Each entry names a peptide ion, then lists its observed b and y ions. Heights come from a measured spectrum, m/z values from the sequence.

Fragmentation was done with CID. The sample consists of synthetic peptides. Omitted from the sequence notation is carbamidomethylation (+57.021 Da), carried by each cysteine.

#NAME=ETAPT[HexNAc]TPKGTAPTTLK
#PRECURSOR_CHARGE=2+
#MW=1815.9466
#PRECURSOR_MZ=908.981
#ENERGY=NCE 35
Mass | int | annotation
:--- | :--- | :---
260.197 | 1 | y_2
361.245 | 3 | y_3
462.292 | 1 | y_4
557.827 | 2 | y_11^2+
559.345 | 21 | y_5
630.382 | 7 | y_6
678.338 | 4 | b_12^2+
703.314 | 3 | b_5
731.430 | 3 | y_7
758.417 | 100 | y_13^2+
788.451 | 21 | y_8
793.935 | 27 | y_14^2+
835.928 | 2 | b_15^2+
844.459 | 24 | y_15^2+
901.415 | 2 | b_7
916.546 | 1 | y_9
1013.599 | 64 | y_10
1029.510 | 1 | b_8
1114.647 | 14 | y_11
1187.579 | 2 | b_10
1258.616 | 5 | b_11
1355.669 | 3 | b_12
1418.774 | 1 | y_12
1456.717 | 1 | b_13
1515.826 | 6 | y_13
1557.764 | 1 | b_14
1670.848 | 2 | b_15

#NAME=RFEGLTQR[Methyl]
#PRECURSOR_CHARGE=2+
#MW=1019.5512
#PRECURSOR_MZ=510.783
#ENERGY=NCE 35
Mass | int | annotation
:--- | :--- | :---
189.135 | 39 | y_1
245.624 | 5 | b_4^2+
266.166 | 1 | y_4^2+
304.177 | 14 | b_2
317.193 | 6 | y_2
352.690 | 9 | b_6^2+
416.719 | 10 | b_7^2+
418.241 | 8 | y_3
433.219 | 68 | b_3
490.241 | 12 | b_4
531.325 | 4 | y_4
588.346 | 100 | y_5
603.325 | 43 | b_5
704.373 | 34 | b_6
717.389 | 39 | y_6
832.431 | 84 | b_7
864.457 | 64 | y_7

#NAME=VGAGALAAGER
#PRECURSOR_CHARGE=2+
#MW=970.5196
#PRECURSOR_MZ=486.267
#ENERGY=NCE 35
Mass | int | annotation
:--- | :--- | :---
157.097 | 4 | b_2
175.119 | 5 | y_1
228.134 | 6 | b_3
285.156 | 6 | b_4
304.162 | 5 | y_2
344.193 | 2 | y_7^2+
356.193 | 25 | b_5
361.183 | 42 | y_3
372.704 | 2 | y_8^2+
408.222 | 14 | y_9^2+
432.220 | 56 | y_4
436.733 | 10 | y_10^2+
469.277 | 40 | b_6
503.257 | 100 | y_5
540.314 | 19 | b_7
611.351 | 19 | b_8
616.341 | 81 | y_6
668.373 | 3 | b_9
687.378 | 19 | y_7
744.400 | 31 | y_8
797.415 | 5 | b_10
815.437 | 15 | y_9
872.458 | 12 | y_10

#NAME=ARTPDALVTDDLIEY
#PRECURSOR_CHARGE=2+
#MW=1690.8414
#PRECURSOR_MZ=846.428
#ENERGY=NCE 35
Mass | int | annotation
:--- | :--- | :---
311.124 | 6 | y_2
329.193 | 1 | b_3
424.208 | 4 | y_3
537.292 | 1 | y_4
541.273 | 5 | b_5
578.286 | 2 | b_11^2+
612.310 | 7 | b_6
634.828 | 17 | b_12^2+
652.319 | 1 | y_5
691.370 | 36 | b_13^2+
725.394 | 17 | b_7
755.891 | 100 | b_14^2+
767.346 | 2 | y_6
824.462 | 53 | b_8
868.393 | 13 | y_7
925.510 | 9 | b_9
967.462 | 9 | y_8
1040.537 | 9 | b_10
1080.546 | 3 | y_9
1151.583 | 2 | y_10
1155.564 | 8 | b_11
1268.648 | 25 | b_12
1363.663 | 3 | y_12
1381.732 | 70 | b_13
1464.710 | 2 | y_13
1510.775 | 2 | b_14

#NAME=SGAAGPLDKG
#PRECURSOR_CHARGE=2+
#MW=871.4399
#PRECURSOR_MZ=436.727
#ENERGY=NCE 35
Mass | int | annotation
:--- | :--- | :---
145.061 | 12 | b_2
204.134 | 9 | y_2
216.098 | 45 | b_3
287.135 | 42 | b_4
319.161 | 12 | y_3
329.182 | 2 | y_7^2+
344.156 | 20 | b_5
364.701 | 21 | y_8^2+
393.211 | 4 | y_9^2+
399.211 | 10 | b_9^2+
529.298 | 44 | y_5
554.293 | 11 | b_7
586.320 | 100 | y_6
657.357 | 56 | y_7
669.320 | 18 | b_8
728.394 | 16 | y_8
785.415 | 2 | y_9

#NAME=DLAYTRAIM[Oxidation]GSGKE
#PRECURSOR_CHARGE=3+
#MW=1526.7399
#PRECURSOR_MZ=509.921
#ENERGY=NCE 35
Mass | int | annotation
:--- | :--- | :---
148.060 | 1 | y_1
229.118 | 14 | b_2
300.155 | 9 | b_3
312.637 | 1 | y_6^2+
333.177 | 1 | y_3
369.179 | 2 | y_7^2+
396.206 | 1 | b_7^2+
420.209 | 1 | y_4
452.748 | 7 | b_8^2+
463.219 | 5 | b_4
477.230 | 6 | y_5
482.748 | 4 | y_9^2+
526.266 | 3 | b_9^2+
533.271 | 24 | y_10^2+
564.266 | 1 | b_5
598.292 | 4 | b_11^2+
614.803 | 28 | y_11^2+
624.266 | 7 | y_6
626.803 | 2 | b_12^2+
650.322 | 100 | y_12^2+
690.851 | 12 | b_13^2+
706.864 | 1 | y_13^2+
737.350 | 1 | y_7
791.405 | 2 | b_7

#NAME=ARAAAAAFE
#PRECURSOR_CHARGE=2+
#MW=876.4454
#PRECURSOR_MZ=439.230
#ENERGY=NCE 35
Mass | int | annotation
:--- | :--- | :---
148.060 | 29 | y_1
228.146 | 1 | b_2
292.169 | 3 | b_7^2+
295.129 | 63 | y_2
366.166 | 70 | y_3
370.220 | 3 | b_4
508.240 | 2 | y_5
512.294 | 24 | b_6
583.331 | 86 | b_7
650.314 | 1 | y_7
730.399 | 100 | b_8

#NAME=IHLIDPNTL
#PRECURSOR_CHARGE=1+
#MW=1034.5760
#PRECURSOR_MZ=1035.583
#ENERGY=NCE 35
Mass | int | annotation
:--- | :--- | :---
364.234 | 30 | b_3
444.245 | 16 | y_4
477.318 | 14 | b_4
559.272 | 13 | y_5
592.345 | 100 | b_5
672.356 | 5 | y_6
689.398 | 2 | b_6
785.440 | 24 | y_7
803.441 | 14 | b_7
904.489 | 38 | b_8
922.499 | 18 | y_8

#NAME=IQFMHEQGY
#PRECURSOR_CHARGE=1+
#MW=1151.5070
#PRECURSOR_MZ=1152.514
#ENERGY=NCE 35
Mass | int | annotation
:--- | :--- | :---
389.218 | 3 | b_3
520.259 | 2 | b_4
633.263 | 46 | y_5
657.318 | 37 | b_5
764.303 | 17 | y_6
786.360 | 84 | b_6
911.372 | 51 | y_7
914.419 | 100 | b_7
971.440 | 55 | b_8
1039.430 | 2 | y_8

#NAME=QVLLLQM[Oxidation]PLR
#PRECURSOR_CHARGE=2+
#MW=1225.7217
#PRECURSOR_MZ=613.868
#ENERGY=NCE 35
Mass | int | annotation
:--- | :--- | :---
228.134 | 13 | b_2
341.218 | 17 | b_3
385.256 | 57 | y_3
443.763 | 17 | y_7^2+
454.302 | 17 | b_4
500.305 | 17 | y_8^2+
532.291 | 52 | y_4
567.386 | 26 | b_5
660.350 | 100 | y_5
695.445 | 13 | b_6
773.434 | 100 | y_6
842.480 | 17 | b_7
886.518 | 35 | y_7
999.602 | 48 | y_8
1052.617 | 13 | b_9

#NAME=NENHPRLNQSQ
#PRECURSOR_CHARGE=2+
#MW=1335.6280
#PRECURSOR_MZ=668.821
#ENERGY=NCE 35
Mass | int | annotation
:--- | :--- | :---
234.108 | 1 | y_2
244.093 | 3 | b_2
358.136 | 3 | b_3
431.220 | 2 | b_7^2+
476.210 | 2 | y_4
488.241 | 4 | b_8^2+
490.257 | 8 | y_8^2+
495.195 | 29 | b_4
547.279 | 37 | y_9^2+
552.271 | 14 | b_9^2+
589.294 | 3 | y_5
592.247 | 1 | b_5
595.787 | 32 | b_10^2+
611.800 | 8 | y_10^2+
745.395 | 4 | y_6
748.349 | 4 | b_6
842.448 | 100 | y_7
861.433 | 5 | b_7
975.476 | 6 | b_8
979.507 | 15 | y_8
1093.550 | 4 | y_9
1103.534 | 4 | b_9
1190.566 | 2 | b_10

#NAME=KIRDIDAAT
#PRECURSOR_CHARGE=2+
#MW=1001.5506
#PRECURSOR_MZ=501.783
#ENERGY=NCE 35
Mass | int | annotation
:--- | :--- | :---
191.103 | 1 | y_2
371.216 | 7 | b_6^2+
377.167 | 2 | y_4
398.287 | 4 | b_3
406.735 | 16 | b_7^2+
437.735 | 2 | y_8^2+
442.253 | 100 | b_8^2+
490.251 | 8 | y_5
513.314 | 5 | b_4
626.398 | 3 | b_5
741.425 | 8 | b_6
761.379 | 2 | y_7
812.462 | 6 | b_7
874.463 | 5 | y_8
883.500 | 7 | b_8